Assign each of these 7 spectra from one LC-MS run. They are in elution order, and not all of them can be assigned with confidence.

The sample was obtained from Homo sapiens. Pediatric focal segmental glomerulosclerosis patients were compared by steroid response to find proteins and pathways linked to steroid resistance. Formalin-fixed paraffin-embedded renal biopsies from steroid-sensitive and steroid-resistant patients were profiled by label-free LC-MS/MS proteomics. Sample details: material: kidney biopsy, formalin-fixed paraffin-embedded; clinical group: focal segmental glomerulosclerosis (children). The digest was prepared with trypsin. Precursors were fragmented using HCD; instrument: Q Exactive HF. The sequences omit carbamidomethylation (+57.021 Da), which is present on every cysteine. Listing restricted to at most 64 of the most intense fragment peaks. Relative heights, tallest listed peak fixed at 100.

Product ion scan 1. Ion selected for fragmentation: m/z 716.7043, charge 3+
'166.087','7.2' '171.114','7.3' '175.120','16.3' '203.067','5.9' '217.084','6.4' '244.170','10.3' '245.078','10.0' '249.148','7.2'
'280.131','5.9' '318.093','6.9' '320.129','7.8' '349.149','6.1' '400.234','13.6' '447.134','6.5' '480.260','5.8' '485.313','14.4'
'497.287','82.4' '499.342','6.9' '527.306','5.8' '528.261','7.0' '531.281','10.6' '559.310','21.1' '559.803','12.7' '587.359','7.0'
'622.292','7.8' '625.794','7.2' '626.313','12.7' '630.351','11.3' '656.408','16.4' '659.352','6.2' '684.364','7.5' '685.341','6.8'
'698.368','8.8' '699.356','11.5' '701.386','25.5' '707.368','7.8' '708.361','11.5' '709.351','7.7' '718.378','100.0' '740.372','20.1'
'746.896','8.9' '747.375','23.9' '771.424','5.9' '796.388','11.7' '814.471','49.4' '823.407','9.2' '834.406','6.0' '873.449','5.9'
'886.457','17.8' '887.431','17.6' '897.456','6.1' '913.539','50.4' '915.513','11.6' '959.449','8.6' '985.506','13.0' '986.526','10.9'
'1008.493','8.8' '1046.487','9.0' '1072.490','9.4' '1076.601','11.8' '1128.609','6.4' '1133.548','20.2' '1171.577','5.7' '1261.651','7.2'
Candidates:
* DATSK(+28.03)VALVYGQM(+15.99)NEPPGAR - more likely than not
Assigned peaks: 175.120 -> y1; 249.148 -> y5^2; 400.234 -> y4; 480.260 -> y5-17; 497.287 -> y5; 531.281 -> b5; 630.351 -> b6; 684.364 -> b7-17; 701.386 -> b7; 740.372 -> y7; 814.471 -> b8; 823.407 -> y8-64; 913.539 -> b9; 1008.493 -> y10-64; 1072.490 -> y10; 1076.601 -> b10

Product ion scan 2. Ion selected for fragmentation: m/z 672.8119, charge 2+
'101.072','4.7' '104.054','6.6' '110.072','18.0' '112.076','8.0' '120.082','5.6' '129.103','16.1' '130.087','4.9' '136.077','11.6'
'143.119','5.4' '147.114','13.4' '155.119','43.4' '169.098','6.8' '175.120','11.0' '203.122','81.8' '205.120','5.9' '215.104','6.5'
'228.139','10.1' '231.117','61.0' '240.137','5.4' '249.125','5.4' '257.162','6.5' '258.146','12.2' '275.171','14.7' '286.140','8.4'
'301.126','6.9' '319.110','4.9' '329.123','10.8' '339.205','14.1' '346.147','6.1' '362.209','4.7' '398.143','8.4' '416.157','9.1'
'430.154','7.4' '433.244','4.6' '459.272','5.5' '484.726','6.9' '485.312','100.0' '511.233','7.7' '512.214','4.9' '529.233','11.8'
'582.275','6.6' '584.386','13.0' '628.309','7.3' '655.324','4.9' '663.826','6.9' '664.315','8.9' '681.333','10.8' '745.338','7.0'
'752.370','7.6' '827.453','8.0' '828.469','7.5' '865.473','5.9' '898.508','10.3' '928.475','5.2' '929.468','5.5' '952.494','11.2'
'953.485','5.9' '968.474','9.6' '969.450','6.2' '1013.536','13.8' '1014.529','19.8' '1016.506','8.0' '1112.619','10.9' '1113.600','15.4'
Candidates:
* (+27.99)-YHSLAPM(+15.99)YYR - about even
Assigned peaks: 104.054 -> imm. M; 110.072 -> imm. H; 136.077 -> imm. Y; 175.120 -> y1; 301.126 -> a2; 329.123 -> b2; 398.143 -> b3-18; 416.157 -> b3; 511.233 -> b4-18; 529.233 -> b4; 582.275 -> b5-18; 681.333 -> y5-64; 745.338 -> y5; 929.468 -> y7; 952.494 -> y8-64; 1016.506 -> y8

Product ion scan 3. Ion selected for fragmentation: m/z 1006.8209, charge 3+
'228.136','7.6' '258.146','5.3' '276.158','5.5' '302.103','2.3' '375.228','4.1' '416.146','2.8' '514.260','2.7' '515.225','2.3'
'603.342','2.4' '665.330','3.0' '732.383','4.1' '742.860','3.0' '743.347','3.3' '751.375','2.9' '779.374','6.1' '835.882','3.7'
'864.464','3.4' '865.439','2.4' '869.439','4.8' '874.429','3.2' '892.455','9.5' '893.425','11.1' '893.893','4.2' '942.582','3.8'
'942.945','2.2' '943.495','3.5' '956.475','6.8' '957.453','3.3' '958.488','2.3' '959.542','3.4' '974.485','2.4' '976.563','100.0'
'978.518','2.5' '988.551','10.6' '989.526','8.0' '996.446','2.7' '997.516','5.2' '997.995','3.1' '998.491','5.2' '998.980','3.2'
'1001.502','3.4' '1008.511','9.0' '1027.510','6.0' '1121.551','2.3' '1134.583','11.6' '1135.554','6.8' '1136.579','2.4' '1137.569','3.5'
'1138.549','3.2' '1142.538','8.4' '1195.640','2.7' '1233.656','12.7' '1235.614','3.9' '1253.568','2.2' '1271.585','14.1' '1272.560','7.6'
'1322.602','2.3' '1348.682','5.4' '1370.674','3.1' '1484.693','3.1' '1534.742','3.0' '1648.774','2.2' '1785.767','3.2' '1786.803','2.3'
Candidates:
* AGVLADDHLIEVN(+0.98)GENVEDASHEEVVEK - almost certain
Precursor mass error: +10.2 ppm | Explained intensity: 41% | Cleavages seen: 17 of 27
Assigned peaks: 228.136 -> b3; 258.146 -> y2-18; 276.158 -> y2; 302.103 -> int ADD; 375.228 -> y3; 416.146 -> int N(+0.98)GEN; 514.260 -> y9^2; 603.342 -> y5; 732.383 -> y6; 742.860 -> y13^2; 751.375 -> a8; 779.374 -> b8; 835.882 -> y15^2; 864.464 -> a9; 865.439 -> b17-18^2; 869.439 -> y7; 874.429 -> b17^2; 892.455 -> b9; 942.945 -> y17^2; 956.475 -> y8; 1027.510 -> y9; 1134.583 -> b11; 1142.538 -> y10; 1233.656 -> b12; 1253.568 -> y11-18; 1271.585 -> y11; 1322.602 -> b25^2; 1348.682 -> b13; 1484.693 -> y13; 1534.742 -> b15; 1648.774 -> b16; 1785.767 -> y16

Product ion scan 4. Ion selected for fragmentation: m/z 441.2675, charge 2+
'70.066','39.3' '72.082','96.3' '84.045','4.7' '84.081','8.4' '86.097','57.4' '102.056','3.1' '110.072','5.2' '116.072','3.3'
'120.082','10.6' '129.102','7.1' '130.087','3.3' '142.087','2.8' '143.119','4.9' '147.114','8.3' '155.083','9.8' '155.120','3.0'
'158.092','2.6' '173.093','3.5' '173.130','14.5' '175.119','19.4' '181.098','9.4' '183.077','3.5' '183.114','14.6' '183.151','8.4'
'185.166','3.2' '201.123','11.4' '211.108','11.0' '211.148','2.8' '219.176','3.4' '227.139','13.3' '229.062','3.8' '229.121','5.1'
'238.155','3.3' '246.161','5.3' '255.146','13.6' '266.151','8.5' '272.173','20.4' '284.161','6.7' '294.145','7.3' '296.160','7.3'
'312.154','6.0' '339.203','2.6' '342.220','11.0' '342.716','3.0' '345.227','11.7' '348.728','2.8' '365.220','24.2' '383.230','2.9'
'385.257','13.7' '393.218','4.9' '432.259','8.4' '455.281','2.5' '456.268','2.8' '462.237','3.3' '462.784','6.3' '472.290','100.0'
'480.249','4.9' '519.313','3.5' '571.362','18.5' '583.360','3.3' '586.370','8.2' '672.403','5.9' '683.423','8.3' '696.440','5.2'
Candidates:
* (+27.99)-LGPLQVAR - more likely than not
Assigned peaks: 70.066 -> imm. P; 72.082 -> imm. V; 84.045 -> imm. Q-17; 86.097 -> imm. L/I; 142.087 -> b1; 158.092 -> y1-17; 175.119 -> y1; 181.098 -> b2-18; 246.161 -> y2; 296.160 -> b3; 339.203 -> int PLQ; 342.220 -> y6^2; 345.227 -> y3; 432.259 -> precursor-18^2; 586.370 -> y5; 683.423 -> y6

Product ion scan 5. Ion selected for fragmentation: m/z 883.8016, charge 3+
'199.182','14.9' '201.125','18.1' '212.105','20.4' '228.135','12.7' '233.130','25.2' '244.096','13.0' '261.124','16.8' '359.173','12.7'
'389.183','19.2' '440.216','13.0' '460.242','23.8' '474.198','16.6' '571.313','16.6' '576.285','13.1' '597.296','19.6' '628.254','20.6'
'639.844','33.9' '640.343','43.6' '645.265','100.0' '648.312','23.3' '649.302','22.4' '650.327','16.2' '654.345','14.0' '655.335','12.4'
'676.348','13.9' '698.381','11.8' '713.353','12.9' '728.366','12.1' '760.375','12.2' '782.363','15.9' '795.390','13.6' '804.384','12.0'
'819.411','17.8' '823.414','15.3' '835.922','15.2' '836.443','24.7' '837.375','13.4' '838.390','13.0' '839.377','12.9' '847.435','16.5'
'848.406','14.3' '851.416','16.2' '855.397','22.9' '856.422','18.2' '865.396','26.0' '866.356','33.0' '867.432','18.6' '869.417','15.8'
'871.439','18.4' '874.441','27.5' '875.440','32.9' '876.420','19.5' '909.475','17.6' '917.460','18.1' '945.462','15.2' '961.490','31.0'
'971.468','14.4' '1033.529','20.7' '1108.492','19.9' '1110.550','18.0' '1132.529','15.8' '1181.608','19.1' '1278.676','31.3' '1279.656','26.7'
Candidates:
* K(+27.99)PADLQNLAPGTHPPFITFNSEVK - less likely
Assigned peaks: 440.216 -> b4; 460.242 -> y8-18^2; 576.285 -> y5; 639.844 -> y11^2; 640.343 -> y11^2 isotope; 795.390 -> b7; 835.922 -> y15^2; 848.406 -> b16-17^2; 871.439 -> y16^2; 961.490 -> b9-18; 1181.608 -> y10; 1278.676 -> y11

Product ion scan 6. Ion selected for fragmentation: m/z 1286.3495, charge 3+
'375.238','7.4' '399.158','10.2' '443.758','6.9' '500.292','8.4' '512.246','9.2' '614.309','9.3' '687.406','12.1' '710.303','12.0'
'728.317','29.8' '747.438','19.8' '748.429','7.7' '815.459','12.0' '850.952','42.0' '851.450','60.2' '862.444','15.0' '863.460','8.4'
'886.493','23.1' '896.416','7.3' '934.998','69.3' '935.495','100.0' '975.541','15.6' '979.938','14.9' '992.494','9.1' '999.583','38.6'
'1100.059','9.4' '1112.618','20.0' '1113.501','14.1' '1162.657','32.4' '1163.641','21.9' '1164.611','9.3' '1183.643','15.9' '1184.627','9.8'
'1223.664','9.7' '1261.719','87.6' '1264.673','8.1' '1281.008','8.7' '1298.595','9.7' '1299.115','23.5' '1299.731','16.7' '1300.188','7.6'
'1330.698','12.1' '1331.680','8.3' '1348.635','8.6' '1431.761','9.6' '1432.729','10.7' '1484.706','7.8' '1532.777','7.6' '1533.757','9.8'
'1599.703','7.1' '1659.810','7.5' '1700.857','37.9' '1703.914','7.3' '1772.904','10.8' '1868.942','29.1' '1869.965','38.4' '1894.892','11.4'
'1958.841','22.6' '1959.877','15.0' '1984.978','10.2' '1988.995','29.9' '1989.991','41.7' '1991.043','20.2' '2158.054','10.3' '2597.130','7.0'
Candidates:
* K(+14.02)GSITSVQAIYVPADDLTDPAPATTFAHLDATTVLSR - less likely
Assigned peaks: 375.238 -> y3; 443.758 -> b9^2; 500.292 -> b10^2; 687.406 -> b7; 747.438 -> y7; 815.459 -> b8; 850.952 -> y16^2; 851.450 -> y16^2 isotope; 886.493 -> b9; 934.998 -> y18^2; 935.495 -> y18^2 isotope; 975.541 -> y9; 992.494 -> y19^2; 999.583 -> b10; 1112.618 -> y10; 1162.657 -> b11; 1183.643 -> y11; 1261.719 -> b12; 1330.698 -> y12; 1431.761 -> y13; 1432.729 -> b28-18^2; 1532.777 -> y14; 1988.995 -> b19; 1989.991 -> b19 isotope

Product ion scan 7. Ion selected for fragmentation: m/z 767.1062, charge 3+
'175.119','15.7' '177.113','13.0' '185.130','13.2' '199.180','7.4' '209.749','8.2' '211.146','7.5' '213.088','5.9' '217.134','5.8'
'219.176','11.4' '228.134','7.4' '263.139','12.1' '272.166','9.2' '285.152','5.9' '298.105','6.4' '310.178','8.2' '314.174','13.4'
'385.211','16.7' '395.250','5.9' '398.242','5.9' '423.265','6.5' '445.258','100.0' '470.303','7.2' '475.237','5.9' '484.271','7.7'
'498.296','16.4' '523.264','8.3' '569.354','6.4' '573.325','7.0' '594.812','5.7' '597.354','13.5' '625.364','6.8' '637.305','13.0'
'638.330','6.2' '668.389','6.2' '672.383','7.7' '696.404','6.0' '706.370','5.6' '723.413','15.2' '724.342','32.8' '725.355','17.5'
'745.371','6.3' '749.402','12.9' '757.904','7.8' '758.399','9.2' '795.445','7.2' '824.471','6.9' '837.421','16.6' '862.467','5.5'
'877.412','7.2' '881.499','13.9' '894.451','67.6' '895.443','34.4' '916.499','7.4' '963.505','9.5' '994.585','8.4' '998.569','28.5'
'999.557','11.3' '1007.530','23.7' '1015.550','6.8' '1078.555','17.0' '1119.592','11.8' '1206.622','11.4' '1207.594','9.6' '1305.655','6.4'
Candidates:
* ALEALVAK(+27.99)GLVQALGLSNFNSR - highly likely
Precursor mass error: +11.8 ppm | Explained intensity: 43% | Cleavages seen: 18 of 21 | From protein: Aldo-keto reductase family 1 member A1 (AKR1A1, P14550)
Assigned peaks: 175.119 -> y1; 185.130 -> b2; 228.134 -> int AK(+27.99); 314.174 -> b3; 385.211 -> b4; 398.242 -> int AK(+27.99)GL; 498.296 -> b5; 523.264 -> y4; 594.812 -> y11-18^2; 597.354 -> b6; 637.305 -> y5; 668.389 -> b7; 723.413 -> b15-17^2; 724.342 -> y6; 824.471 -> b8; 837.421 -> y7; 877.412 -> y8-17; 881.499 -> b9; 894.451 -> y8; 994.585 -> b10; 1007.530 -> y9; 1078.555 -> y10; 1206.622 -> y11